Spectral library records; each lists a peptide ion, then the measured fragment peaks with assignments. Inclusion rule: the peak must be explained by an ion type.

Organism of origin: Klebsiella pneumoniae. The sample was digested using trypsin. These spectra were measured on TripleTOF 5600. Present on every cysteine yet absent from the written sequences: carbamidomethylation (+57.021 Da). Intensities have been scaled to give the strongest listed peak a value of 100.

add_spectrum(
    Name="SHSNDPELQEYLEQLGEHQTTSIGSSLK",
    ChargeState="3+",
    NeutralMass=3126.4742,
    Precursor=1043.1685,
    peak_mz=np.array([225.099, 227.102, 240.097, 242.151, 258.108, 260.198, 294.121, 312.129, 347.229, 434.265, 491.285, 523.189, 541.201, 569.255, 691.401, 767.301, 893.499, 1021.560, 1137.491, 1344.665, 1542.684, 1714.866]),
    int=np.array([100, 17, 4, 4, 5, 4, 5, 9, 8, 6, 31, 16, 39, 6, 9, 6, 14, 6, 7, 20, 7, 7]),
    label=["b2", "int. PE", "int. QE-18", "int. LQ", "int. QE", "y2", "b3-18", "b3", "y3", "y4", "y5", "b5-18", "b5", "b10^2", "y7", "b7", "y9", "y10", "b10", "y13", "b13", "y16"]
)
How sure: 99%

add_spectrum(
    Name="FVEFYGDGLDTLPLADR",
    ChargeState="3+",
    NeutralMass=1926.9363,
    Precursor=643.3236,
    peak_mz=np.array([219.145, 247.144, 282.182, 336.121, 361.187, 376.185, 474.263, 571.325, 684.403, 785.448, 882.485, 900.490]),
    int=np.array([25, 19, 9, 7, 11, 17, 16, 100, 8, 13, 5, 16]),
    label=["a2", "b2", "int. PLA", "int. YGD", "y3", "b3", "y4", "y5", "y6", "y7", "y8-18", "y8"]
)
How sure: 99%